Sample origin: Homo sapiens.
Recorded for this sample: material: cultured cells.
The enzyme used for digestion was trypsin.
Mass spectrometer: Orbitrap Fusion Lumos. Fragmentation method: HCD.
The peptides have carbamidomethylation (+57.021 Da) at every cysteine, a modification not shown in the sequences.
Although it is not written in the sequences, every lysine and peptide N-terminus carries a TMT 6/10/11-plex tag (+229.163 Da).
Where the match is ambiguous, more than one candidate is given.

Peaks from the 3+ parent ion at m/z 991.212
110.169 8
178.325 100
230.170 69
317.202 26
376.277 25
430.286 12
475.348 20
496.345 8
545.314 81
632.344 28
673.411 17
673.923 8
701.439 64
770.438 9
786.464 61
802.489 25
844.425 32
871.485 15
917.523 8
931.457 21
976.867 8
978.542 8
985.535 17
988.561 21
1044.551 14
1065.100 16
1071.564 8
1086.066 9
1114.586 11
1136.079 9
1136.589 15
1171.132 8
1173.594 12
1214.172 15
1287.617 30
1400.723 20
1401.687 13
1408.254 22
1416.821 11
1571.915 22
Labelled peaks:
376.277 → y1 +K
475.348 → y2 +V
701.439 → y4 +PE
802.489 → y5 +T
988.561 → y6 +W
673.411 → y7++ +K
1571.915 → y9 +PE
786.464 → y9++
1214.172 → y17++
317.202 → b1 +S
430.286 → b2 +I
545.314 → b3 +D
632.344 → b4 +S
844.425 → b6 +PD
931.457 → b7 +S
1044.551 → b8 +L
1173.594 → b9 +E
1287.617 → b10 +N
1400.723 → b11 +I
985.535 → precursor-NH3+++
770.438 → int(PEKW)
871.485 → int(PEKWT)
230.170 → tag ion
Interpretation: SIDSPDSLENIPEKWTPEVK
Assignment confidence: confident
Next best: none in contention
Modifications: only the fixed ones; Bond coverage: 16 of 19; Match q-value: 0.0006; Measured neutral mass: 2970.614 Da